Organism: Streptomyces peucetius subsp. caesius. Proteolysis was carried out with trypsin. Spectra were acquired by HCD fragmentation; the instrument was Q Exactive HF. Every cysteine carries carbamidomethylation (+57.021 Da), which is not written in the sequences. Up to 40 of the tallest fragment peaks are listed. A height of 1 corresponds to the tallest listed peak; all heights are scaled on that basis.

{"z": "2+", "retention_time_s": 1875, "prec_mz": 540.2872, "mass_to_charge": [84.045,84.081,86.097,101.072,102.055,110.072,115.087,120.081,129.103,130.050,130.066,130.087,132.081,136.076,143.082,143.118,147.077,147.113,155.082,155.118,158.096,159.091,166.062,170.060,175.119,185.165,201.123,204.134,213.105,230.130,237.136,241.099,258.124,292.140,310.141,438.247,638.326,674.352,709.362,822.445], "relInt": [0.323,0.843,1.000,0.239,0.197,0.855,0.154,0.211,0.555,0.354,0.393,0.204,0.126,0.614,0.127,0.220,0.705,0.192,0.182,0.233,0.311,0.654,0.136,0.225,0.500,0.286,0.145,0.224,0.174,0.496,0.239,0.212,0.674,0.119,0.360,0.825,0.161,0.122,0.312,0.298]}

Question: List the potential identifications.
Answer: WALAAEPGHK (confident)

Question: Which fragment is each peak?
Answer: 147.113 (y1); 438.247 (y4); 638.326 (y6); 709.362 (y7); 822.445 (y8); 258.124 (b2); 129.103 (y1-H2O); 130.087 (y1-NH3); 230.130 (a2); 292.140 (internal-PGH); 84.045 (immonium E-H2O); 84.081 (immonium K-NH3); 86.097 (immonium L/I); 102.055 (immonium E); 110.072 (immonium H); 159.091 (immonium W)

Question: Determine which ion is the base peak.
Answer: Ion immonium L/I is the peak at m/z 86.097: the immonium ion of leucine or isoleucine.

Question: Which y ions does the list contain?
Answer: y1, y4, y6, y7 and y8.